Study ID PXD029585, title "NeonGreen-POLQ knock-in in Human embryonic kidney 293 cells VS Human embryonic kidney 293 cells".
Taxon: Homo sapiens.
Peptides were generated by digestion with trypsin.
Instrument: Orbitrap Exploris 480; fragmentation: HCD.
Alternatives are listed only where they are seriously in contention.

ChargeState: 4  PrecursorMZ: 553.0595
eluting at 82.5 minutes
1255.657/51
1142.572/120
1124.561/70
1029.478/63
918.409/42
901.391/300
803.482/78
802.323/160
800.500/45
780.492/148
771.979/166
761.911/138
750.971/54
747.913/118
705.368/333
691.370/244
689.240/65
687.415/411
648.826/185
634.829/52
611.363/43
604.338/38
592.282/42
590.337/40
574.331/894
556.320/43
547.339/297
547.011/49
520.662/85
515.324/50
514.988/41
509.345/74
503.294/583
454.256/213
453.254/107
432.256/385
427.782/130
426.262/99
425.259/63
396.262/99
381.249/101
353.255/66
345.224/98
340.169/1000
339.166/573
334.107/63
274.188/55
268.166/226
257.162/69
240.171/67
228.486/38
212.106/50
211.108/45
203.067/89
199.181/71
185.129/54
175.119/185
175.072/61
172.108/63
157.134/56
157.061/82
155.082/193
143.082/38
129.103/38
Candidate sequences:
1) SDMMSHLVKIPGIIIAASAVR: 0.99
PTMs: none
Calculated monoisotopic mass: 2208.2123 Da
Mass error: -1.5 ppm
Explained intensity: 54%
Bonds covered: 16 of 20
Measured neutral mass: 2208.209 Da
Ions assigned: 175.119 y1, 274.188 y2, 345.224 y3, 432.256 y4, 503.294 y5, 574.331 y6, 687.415 y7, 800.500 y8, 203.067 b2, 334.107 b3, 689.240 b6, 802.323 b7, 901.391 b8, 1029.478 b9, 1142.572 b10, 648.826 b12++, 705.368 b13++, 761.911 b14++, 257.162 y2-NH3, 556.320 y6-H2O, 1124.561 b10-H2O, 175.072 a2, 143.082 internal AA, 155.082 internal PG, 157.134 internal IA-CO, 185.129 internal IA, 268.166 internal IPG, 381.249 internal IPGI, 396.262 internal KIPG